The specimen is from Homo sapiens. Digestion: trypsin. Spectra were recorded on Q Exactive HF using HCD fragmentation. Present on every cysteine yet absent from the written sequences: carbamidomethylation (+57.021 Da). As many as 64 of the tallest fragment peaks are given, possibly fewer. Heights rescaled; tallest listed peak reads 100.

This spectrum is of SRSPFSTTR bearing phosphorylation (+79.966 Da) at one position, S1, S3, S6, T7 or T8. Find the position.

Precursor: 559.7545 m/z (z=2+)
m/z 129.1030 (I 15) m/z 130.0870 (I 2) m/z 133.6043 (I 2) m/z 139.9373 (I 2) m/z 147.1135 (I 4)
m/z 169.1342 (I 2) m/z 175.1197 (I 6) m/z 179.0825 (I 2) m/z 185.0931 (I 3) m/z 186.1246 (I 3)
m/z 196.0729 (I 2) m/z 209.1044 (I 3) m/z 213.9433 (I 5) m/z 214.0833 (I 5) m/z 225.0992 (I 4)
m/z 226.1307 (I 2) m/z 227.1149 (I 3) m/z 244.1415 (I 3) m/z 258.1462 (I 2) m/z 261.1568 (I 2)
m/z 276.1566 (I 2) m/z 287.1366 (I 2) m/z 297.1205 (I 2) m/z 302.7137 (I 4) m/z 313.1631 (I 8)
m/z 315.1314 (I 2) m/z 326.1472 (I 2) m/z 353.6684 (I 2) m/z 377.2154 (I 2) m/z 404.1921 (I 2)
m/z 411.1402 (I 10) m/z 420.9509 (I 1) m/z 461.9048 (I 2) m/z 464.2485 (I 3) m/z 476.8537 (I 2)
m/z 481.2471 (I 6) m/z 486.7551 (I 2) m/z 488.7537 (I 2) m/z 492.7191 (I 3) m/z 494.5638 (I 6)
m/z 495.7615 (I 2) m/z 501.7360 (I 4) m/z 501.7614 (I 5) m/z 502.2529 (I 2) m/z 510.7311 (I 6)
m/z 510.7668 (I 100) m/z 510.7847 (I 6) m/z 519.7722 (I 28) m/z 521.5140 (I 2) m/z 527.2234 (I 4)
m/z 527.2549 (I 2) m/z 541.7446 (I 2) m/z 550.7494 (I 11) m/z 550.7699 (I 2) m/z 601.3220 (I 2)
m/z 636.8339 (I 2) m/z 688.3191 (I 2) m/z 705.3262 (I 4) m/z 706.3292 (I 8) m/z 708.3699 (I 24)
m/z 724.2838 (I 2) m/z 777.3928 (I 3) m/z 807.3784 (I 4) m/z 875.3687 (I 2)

It is on S3, making the peptide SRS[+79.9663]PFSTTR. b2 at 244.1415 and y7 at 875.3687 can be explained by S3 but not by S1. On the basis of b3 at 411.1402, y4 at 464.2485 and y6 at 708.3699, the site that fits is S3, not S6. Evidence: b3 at 411.1402, y4 at 464.2485 and y6 at 708.3699. Fits S3. Does not fit T7.

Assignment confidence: high
Peak assignments:
510.7668  p-H3PO4^2
708.3699  y6
550.7494  p-H2O^2
411.1402  b3
313.1631  b3-H3PO4
175.1197  y1
227.1149  b2-NH3
244.1415  b2
464.2485  y4
777.3928  y7-H3PO4
724.2838  b6-H2O
875.3687  y7
226.1307  b2-H2O
377.2154  y3